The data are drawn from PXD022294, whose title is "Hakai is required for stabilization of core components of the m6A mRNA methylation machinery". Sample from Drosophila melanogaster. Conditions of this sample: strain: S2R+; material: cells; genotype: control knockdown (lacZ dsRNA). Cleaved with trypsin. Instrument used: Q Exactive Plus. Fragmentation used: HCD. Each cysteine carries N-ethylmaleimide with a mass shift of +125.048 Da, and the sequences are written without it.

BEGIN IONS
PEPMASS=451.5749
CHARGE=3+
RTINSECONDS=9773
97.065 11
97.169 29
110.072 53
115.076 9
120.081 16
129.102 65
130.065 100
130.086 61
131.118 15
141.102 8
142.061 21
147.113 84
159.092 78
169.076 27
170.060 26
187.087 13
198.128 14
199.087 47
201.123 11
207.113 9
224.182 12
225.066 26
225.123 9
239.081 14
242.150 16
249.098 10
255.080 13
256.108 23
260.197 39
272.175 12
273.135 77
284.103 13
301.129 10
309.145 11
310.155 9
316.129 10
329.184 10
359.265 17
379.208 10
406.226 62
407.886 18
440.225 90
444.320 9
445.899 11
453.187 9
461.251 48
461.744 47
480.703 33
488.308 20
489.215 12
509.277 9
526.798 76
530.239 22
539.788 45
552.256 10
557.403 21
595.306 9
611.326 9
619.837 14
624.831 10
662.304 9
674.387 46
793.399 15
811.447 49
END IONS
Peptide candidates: {"NWLQHWEVLK": "secure"}
Error: -0.6 ppm
Explained intensity: 55%
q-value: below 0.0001
Species: Drosophila melanogaster
Assigned peaks:
mz,ion
147.11,y(1)
260.20,y(2)
359.27,y(3)
488.31,y(4)
674.39,y(5)
811.45,y(6)
406.23,y(6)++
526.80,y(8)++
619.84,y(9)++
301.13,b(2)
129.10,y(1)-H2O
130.09,y(1)-NH3
329.18,y(5)-NH3++
461.25,y(7)-H2O++
461.74,y(7)-NH3++
611.33,y(9)-NH3++
284.10,b(2)-NH3
662.30,b(5)-NH3
489.22,b(7)-NH3++
273.14,a(2)
445.90,prec-NH3+++
242.15,internal LQ
316.13,internal WE
379.21,internal LQH
453.19,internal HWE
552.26,internal HWEV
110.07,imm(H)
159.09,imm(W)